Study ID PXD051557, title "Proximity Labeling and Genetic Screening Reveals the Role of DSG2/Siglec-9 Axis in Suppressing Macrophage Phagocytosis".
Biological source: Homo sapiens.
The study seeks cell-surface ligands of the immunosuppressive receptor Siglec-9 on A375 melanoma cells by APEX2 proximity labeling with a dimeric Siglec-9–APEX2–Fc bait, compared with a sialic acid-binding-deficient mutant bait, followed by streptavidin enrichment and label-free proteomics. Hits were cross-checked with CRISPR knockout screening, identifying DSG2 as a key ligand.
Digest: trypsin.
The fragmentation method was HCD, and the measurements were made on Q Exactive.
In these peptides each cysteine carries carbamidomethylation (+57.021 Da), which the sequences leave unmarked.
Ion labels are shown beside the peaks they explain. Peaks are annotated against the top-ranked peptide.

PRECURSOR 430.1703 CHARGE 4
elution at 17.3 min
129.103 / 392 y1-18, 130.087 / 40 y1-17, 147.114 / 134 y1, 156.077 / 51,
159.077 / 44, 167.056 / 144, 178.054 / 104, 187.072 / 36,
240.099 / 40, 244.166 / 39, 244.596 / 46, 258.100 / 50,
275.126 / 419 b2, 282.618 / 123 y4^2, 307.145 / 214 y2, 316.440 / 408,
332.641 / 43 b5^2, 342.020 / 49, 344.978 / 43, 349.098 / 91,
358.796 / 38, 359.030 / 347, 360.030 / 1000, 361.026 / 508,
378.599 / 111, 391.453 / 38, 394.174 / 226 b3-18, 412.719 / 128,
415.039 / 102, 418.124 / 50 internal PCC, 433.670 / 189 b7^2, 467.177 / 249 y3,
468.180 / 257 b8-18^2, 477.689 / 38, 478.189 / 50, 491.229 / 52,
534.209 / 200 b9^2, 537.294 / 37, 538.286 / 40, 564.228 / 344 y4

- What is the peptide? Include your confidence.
  HHHHDSDSNSPCCK
Match confidence: high